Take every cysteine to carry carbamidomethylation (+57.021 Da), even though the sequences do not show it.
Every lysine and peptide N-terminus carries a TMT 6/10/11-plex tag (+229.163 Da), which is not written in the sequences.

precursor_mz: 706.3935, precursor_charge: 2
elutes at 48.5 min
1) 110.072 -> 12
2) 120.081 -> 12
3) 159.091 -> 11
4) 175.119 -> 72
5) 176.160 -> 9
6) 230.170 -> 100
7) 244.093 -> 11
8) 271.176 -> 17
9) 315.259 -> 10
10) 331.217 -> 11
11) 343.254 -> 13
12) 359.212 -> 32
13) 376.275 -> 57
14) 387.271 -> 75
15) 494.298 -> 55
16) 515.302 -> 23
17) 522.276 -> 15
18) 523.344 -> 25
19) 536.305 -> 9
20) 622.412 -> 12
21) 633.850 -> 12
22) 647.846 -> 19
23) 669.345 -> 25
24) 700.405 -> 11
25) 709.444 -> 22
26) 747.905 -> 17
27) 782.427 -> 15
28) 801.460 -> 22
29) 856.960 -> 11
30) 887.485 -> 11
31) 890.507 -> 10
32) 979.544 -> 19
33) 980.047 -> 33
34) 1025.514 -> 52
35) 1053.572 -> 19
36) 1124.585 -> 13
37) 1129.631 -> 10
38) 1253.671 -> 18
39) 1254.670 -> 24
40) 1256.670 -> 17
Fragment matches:
175.119  y1 +R
387.271  y3 +VL
890.507  y7
1053.572  y8 +Y
359.212  b1 +E
522.276  b2 +Y
669.345  b3 +F
782.427  b4 +L
1025.514  b6 +QD
1124.585  b7 +V
271.176  y2-NH3
331.217  a1
120.081  Imm-F
230.170  intact tag
Proposed peptide: EYFLQDVLR (confidence 99%)
Modifications: only the fixed ones; Theoretical neutral mass: 1410.7710 Da; Error: +1.0 ppm; Bond coverage: 7 of 8; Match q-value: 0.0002; Species: Oceanidesulfovibrio marinus; Neutral mass: 1410.772 Da; Residues whose order the peaks leave open: Q5-D6
Probably co-isolated: LGDKDFCLSVFK [z=3] - y1 376.275, b3 515.302, y2 523.344, y3 622.412, y4 709.444, y7 1129.631

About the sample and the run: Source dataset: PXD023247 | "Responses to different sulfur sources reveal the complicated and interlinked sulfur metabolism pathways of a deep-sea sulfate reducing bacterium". Species sampled: Oceanidesulfovibrio marinus. Recorded for this sample: run type: fraction series; strain: CS1; material: cells. Protein digestion was performed with trypsin. Instrument and fragmentation method: Q Exactive Plus, HCD.